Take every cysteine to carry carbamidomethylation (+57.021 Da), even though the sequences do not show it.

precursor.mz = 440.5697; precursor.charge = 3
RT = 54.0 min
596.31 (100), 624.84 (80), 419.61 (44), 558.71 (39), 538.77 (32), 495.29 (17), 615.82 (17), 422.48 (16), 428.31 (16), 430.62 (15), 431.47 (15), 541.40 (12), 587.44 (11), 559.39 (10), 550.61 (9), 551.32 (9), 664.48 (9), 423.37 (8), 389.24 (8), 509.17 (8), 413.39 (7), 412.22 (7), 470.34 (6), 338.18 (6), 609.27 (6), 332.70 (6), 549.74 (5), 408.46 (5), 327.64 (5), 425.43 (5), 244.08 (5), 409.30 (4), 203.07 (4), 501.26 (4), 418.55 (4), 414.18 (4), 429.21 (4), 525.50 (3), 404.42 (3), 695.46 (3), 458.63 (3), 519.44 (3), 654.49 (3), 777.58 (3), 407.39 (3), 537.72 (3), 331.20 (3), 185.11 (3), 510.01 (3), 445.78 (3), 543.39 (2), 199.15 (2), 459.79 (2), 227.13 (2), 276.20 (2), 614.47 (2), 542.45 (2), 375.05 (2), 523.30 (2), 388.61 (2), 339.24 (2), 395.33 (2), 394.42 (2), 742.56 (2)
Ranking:
1) AGDSVILIDNHR[Label:13C(6)15N(4)], probability 99%
PTMs: a heavy SILAC label on R12
Chemical formula: C49[13C]6H92N14[15N]4O19
Calculated mass: 1318.6869 Da
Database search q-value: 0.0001
Source protein: Alanine racemase (alr, A6QIR5)
Residues: 325-336
Species: Staphylococcus aureus
Precursor neutral mass: 1318.687 Da
Fragment annotation:
596.31 (100) y10^2+, 624.84 (80) y11^2+, 419.61 (44) ?, 558.71 (39) ?, 538.77 (32) y9^2+, 495.29 (17) y8^2+, 615.82 (17) ?, 422.48 (16) ?, 428.31 (16) ?, 430.62 (15) ?, 431.47 (15) ?, 541.40 (12) ?, 587.44 (11) y10-H2O^2+, 559.39 (10) b11-H2O^2+, 550.61 (9) ?, 551.32 (9) y4, 664.48 (9) y5, 423.37 (8) ?, 389.24 (8) y6^2+, 509.17 (8) ?, 413.39 (7) ?, 412.22 (7) ?, 470.34 (6) ?, 338.18 (6) ?, 609.27 (6) ?, 332.70 (6) ?, 549.74 (5) ?, 408.46 (5) ?, 327.64 (5) ?, 425.43 (5) ?, 244.08 (5) b3, 409.30 (4) ?, 203.07 (4) ?, 501.26 (4) ?, 418.55 (4) ?, 414.18 (4) ?, 429.21 (4) ?, 525.50 (3) ?, 404.42 (3) ?, 695.46 (3) ?, 458.63 (3) ?, 519.44 (3) ?, 654.49 (3) ?, 777.58 (3) y6, 407.39 (3) ?, 537.72 (3) ?, 331.20 (3) b4, 185.11 (3) ?, 510.01 (3) ?, 445.78 (3) ?, 543.39 (2) b6, 199.15 (2) ?, 459.79 (2) ?, 227.13 (2) ?, 276.20 (2) ?, 614.47 (2) ?, 542.45 (2) ?, 375.05 (2) ?, 523.30 (2) ?, 388.61 (2) ?, 339.24 (2) ?, 395.33 (2) ?, 394.42 (2) ?, 742.56 (2) ?

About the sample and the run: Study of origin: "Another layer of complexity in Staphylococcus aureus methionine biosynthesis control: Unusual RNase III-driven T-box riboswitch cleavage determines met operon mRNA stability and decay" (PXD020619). The sample analysed here came from Staphylococcus aureus subsp. aureus str. Newman. The protein sample was treated with trypsin for digestion. Method used for fragmentation: CID. Expect fragment mass errors of up to 0.5 m/z.